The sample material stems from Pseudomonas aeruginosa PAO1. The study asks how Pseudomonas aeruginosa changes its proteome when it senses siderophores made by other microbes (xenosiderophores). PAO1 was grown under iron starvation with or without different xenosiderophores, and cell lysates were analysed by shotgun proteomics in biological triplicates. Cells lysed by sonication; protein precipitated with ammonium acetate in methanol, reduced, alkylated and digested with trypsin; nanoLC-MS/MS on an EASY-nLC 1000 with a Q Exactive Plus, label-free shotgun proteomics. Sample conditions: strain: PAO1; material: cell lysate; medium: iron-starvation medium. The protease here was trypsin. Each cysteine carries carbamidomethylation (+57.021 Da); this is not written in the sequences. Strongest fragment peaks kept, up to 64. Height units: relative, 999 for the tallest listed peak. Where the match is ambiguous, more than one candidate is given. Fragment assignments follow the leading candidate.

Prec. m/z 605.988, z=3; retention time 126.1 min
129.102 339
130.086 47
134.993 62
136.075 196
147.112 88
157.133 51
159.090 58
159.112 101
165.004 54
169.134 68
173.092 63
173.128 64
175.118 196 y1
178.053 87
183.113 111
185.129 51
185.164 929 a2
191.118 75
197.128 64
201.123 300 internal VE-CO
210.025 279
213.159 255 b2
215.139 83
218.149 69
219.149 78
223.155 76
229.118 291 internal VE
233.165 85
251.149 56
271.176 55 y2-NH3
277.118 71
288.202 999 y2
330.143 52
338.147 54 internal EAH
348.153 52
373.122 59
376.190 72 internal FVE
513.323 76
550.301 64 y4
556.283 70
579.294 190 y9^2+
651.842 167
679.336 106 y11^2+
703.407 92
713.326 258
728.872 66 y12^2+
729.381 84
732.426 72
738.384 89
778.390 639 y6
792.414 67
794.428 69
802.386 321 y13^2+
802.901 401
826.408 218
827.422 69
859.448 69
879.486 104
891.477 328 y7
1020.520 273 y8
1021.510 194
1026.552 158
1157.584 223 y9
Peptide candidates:
1. VLFVEAHELPMFDLR: 99%
Elemental formula: C85H130N20O22S | Share of listed intensity explained: 53% | Bond coverage: 10 of 14 | Order taken from the database: V1-L2, E5-A6, P10-M11, F12-D13